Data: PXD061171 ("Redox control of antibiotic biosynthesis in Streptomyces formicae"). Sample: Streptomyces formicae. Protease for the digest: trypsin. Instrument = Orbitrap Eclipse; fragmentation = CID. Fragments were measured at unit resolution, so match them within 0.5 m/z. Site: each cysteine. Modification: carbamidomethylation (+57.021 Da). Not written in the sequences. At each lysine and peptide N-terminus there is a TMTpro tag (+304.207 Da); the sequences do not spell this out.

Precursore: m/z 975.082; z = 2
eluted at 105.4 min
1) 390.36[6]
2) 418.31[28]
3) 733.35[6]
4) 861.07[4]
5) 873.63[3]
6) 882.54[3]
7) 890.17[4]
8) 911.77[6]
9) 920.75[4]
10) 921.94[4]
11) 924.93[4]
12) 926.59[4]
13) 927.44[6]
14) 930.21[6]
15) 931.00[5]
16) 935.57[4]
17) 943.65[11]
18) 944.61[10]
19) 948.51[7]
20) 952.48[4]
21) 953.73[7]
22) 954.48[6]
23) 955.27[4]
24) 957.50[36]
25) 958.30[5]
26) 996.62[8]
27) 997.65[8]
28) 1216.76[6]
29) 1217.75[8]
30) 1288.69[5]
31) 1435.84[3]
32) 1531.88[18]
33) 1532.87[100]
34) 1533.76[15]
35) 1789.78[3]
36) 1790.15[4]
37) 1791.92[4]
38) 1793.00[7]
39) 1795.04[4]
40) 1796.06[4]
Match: LPFAGYPLIGAASVLR, 0.60
Matched peaks: b1 418.31; y15 1531.88; y10 996.62; b6 953.73; a1 390.36; y12 1216.76; b4 733.35; b6-H2O 935.57; y9-NH3 882.54